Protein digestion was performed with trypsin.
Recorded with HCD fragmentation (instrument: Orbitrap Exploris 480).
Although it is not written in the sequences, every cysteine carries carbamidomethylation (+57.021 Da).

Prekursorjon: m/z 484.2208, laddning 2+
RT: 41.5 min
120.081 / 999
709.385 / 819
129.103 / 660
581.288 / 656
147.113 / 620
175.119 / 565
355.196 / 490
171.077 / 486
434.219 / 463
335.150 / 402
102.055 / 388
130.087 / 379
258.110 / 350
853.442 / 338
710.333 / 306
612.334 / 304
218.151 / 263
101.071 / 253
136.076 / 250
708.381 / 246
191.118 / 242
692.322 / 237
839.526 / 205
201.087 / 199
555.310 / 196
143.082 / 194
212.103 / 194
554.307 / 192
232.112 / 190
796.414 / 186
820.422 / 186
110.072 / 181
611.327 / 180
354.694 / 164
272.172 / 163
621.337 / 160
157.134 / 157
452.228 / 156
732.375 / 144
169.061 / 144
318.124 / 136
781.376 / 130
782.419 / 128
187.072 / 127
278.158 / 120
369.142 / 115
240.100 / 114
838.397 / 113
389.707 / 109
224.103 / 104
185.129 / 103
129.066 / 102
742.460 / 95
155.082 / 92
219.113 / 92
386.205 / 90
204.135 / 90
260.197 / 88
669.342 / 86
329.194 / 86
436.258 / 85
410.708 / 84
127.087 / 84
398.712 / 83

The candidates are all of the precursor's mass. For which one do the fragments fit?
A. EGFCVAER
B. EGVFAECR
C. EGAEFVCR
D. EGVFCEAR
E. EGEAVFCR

C: EGAEFVCR.

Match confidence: high
Annotation:
- imm. F, 120.081
- y4, 581.288
- y1, 175.119
- y3, 434.219
- y2, 335.150
- a1, 102.055
- b3, 258.110
- y5, 710.333
- y5-H2O, 692.322
- b2-H2O, 169.061
- y2-NH3, 318.124
- b2, 187.072
- b4-H2O, 369.142
- b3-H2O, 240.100
- y7, 838.397